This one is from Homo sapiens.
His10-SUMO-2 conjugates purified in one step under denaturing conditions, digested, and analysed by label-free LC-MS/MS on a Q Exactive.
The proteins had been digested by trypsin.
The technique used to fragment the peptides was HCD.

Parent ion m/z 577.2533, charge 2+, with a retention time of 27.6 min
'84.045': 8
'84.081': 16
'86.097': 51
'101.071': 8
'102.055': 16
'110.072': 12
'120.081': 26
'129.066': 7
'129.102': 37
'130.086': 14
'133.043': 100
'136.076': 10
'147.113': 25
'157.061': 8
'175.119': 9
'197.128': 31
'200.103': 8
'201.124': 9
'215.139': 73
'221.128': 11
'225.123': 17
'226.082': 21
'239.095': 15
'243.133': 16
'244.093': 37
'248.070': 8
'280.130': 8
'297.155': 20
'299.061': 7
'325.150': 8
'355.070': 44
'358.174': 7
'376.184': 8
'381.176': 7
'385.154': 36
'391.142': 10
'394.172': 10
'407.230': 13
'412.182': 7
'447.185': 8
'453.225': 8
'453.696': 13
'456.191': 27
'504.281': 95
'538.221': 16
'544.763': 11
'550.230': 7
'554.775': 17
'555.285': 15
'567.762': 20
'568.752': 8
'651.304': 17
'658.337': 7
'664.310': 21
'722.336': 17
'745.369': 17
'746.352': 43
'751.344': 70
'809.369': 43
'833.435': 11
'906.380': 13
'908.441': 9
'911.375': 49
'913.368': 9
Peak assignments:
- y1, 147.113
- y3, 407.230
- y4, 504.281
- y5, 664.310
- y6, 751.344
- y7, 911.375
- y7++, 456.191
- b2, 243.133
- y1-H2O, 129.102
- y1-NH3, 130.086
- y7-H2O++, 447.185
- b2-H2O, 225.123
- b3-H2O, 385.154
- a1, 102.055
- a2, 215.139
- internal C[Carbamidomethyl]S, 248.070
- internal PPY, 358.174
- immonium E-H2O, 84.045
- immonium K-NH3, 84.081
- immonium L/I, 86.097
- immonium C(cam), 133.043
- immonium Y, 136.076
First choice: ELC[Carbamidomethyl]SC[Carbamidomethyl]PPYK - 99%
Modifications: carbamidomethylation on C3 and carbamidomethylation on C5
Monoisotopic mass: 1152.4944 Da
Mass error: -2.0 ppm
Source protein: Lysine-specific demethylase 5B (KDM5B, Q9UGL1)
Precursor neutral mass: 1152.492 Da